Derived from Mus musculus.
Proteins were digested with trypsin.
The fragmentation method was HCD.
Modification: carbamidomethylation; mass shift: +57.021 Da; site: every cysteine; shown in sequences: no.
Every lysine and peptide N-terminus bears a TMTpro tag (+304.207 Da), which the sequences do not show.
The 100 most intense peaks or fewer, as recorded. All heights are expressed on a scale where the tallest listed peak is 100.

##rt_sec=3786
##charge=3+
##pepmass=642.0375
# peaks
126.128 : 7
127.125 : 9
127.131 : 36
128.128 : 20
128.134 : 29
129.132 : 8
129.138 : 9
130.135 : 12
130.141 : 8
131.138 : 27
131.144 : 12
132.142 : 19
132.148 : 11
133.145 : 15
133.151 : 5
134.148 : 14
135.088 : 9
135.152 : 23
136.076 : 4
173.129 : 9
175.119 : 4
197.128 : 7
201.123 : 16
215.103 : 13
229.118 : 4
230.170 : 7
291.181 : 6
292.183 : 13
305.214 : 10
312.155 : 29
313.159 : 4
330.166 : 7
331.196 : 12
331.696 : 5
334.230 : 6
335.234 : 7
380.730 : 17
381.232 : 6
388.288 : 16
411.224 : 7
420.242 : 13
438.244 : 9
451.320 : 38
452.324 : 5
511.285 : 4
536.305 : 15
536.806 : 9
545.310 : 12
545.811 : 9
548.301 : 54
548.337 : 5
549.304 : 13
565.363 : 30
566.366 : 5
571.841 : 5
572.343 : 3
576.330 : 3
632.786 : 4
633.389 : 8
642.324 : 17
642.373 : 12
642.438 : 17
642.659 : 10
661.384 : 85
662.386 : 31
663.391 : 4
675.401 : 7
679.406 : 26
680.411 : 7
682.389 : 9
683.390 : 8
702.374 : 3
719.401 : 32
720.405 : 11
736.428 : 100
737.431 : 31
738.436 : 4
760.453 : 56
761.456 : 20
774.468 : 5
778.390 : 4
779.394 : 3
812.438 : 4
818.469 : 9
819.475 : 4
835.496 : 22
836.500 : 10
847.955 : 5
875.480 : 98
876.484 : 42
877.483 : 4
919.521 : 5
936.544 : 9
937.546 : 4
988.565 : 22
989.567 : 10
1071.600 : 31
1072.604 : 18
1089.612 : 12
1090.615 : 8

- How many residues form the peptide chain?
  Number of residues: 12.

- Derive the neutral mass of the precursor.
  1923.091 Da, obtained as 3 × (m/z − 1.00728).

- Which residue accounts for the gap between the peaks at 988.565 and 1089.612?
  Subtraction gives 101.047, which matches the residue mass of threonine (T) (101.048).

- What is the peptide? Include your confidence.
  1) DQIVDLTVGNNK: confident

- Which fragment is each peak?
  451.320 is y1, 565.363 is y2, 679.406 is y3, 736.428 is y4, 835.496 is y5, 936.544 is y6, 420.242 is b1, 548.301 is b2, 661.384 is b3, 760.453 is b4, 875.480 is b5, 988.565 is b6, 1089.612 is b7, 548.337 is y2-NH3, 719.401 is y4-NH3, 818.469 is y5-NH3, 919.521 is y6-NH3, 1071.600 is b7-H2O, 633.389 is a3, 173.129 is int TV-CO, 201.123 is int TV, 215.103 is int VD, 229.118 is int DL, 312.155 is int DLT-H2O, 330.166 is int DLT, 305.214 is whole tag, 126.128 is reporter ion, 127.125 is reporter ion, 127.131 is reporter ion, 128.128 is reporter ion, 128.134 is reporter ion, 129.132 is reporter ion, 129.138 is reporter ion, 130.135 is reporter ion, 130.141 is reporter ion, 131.138 is reporter ion, 131.144 is reporter ion, 132.142 is reporter ion, 132.148 is reporter ion, 133.145 is reporter ion, 133.151 is reporter ion, 134.148 is reporter ion, 135.152 is reporter ion, 313.159 is int DLT-H2O 13C, 452.324 is y1 13C, 549.304 is b2 13C, 566.366 is y2 13C, 662.386 is b3 13C, 663.391 is b3 13C2, 680.411 is y3 13C, 720.405 is y4-NH3 13C, 737.431 is y4 13C, 738.436 is y4 13C2, 761.456 is b4 13C, 819.475 is y5-NH3 13C, 836.500 is y5 13C, 876.484 is b5 13C, 877.483 is b5 13C2, 937.546 is y6 13C, 989.567 is b6 13C, 1072.604 is b7-H2O 13C, 1090.615 is b7 13C

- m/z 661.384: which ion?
  The ion observed at m/z 661.384 is b3. It represents the first 3 residues (DQI), charge 1+.

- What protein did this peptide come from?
  Keratin, type I cytoskeletal 9 (KRT9, P35527, Homo sapiens), residues 213 to 224.